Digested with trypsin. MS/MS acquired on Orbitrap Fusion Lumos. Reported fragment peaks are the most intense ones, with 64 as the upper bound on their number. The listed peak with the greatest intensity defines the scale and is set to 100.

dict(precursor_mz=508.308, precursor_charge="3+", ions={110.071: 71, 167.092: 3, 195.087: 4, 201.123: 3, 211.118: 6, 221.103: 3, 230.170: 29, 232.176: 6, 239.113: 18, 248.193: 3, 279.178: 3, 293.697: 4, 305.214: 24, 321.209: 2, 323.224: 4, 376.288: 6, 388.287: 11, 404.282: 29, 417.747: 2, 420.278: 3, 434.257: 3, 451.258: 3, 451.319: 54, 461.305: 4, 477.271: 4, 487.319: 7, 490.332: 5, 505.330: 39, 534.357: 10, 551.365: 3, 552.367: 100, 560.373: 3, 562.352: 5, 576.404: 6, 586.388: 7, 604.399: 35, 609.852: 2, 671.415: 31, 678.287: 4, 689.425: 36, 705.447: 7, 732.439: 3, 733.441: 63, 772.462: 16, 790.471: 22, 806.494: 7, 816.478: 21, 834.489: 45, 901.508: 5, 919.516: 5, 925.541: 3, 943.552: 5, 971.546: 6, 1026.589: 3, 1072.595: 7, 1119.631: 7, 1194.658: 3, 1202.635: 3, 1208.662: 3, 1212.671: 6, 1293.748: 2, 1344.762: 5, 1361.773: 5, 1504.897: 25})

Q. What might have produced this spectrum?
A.
- (+304.21)-VTVETHTK(+304.21) | almost certain, 99%

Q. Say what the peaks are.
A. {"451.319": "y1", "552.367": "y2", "689.425": "y3", "790.471": "y4", "919.516": "y5", "1119.631": "y7", "404.282": "b1", "505.330": "b2", "604.399": "b3", "733.441": "b4", "834.489": "b5", "971.546": "b6", "1072.595": "b7", "534.357": "y2-H2O", "671.415": "y3-H2O", "772.462": "y4-H2O", "901.508": "y5-H2O", "451.258": "y5-H2O++", "487.319": "b2-H2O", "586.388": "b3-H2O", "816.478": "b5-H2O", "477.271": "b6-H2O++", "376.288": "a1", "576.404": "a3", "705.447": "a4", "806.494": "a5", "943.552": "a6", "201.123": "internal TV", "211.118": "internal TH-CO", "221.103": "internal TH-H2O", "239.113": "internal TH", "110.071": "immonium H", "305.214": "tag ion"}

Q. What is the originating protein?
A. Titin (Ttn, A2ASS6), residues 31574 to 31581.

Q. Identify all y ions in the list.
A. y1, y2, y3, y4, y5 and y7.